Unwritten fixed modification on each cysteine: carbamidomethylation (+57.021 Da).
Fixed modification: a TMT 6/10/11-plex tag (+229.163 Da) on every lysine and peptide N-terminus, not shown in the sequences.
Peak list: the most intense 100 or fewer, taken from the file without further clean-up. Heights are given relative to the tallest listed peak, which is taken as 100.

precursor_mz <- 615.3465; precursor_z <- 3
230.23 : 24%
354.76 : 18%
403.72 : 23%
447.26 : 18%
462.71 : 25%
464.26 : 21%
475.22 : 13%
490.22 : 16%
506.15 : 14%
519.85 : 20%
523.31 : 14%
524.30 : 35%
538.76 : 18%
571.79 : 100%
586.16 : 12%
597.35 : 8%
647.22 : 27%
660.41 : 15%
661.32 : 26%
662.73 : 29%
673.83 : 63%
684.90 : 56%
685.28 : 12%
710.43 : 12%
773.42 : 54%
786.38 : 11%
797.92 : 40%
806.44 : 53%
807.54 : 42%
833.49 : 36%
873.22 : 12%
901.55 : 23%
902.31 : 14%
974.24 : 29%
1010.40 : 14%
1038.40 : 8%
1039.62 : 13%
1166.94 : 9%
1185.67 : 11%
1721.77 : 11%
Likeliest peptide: MDIAIQHPWFK, probability 99%
Molecular formula: C82[13C]8H136N18[15N]2O19S
Theoretical neutral mass: 1843.0220 Da
Error: -2.4 ppm
Cleavages seen: 6 of 10
Protein: Alpha-crystallin A chain (CRYAA, P02470)
Taxon: Bos taurus
Measured neutral mass: 1843.018 Da
Identified fragments:
- 684.90: y9++
- 773.42: b5+
- 806.44: y4+
- 661.32: b9++
- 403.72: y4++
- 901.55: b6+
- 519.85: b7++
- 660.41: b4+
- 523.31: y2+
- 1038.40: b7+

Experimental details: The study's record names Homo sapiens and Bos taurus. Conditions of this sample: material: eye lens; extract: tryptic peptides, high-pH reversed-phase fraction; fraction: 4. The protease here was trypsin. Mass spectrometer: Orbitrap Fusion Lumos. Fragmentation method: CID. Fragment tolerance: 0.5 m/z.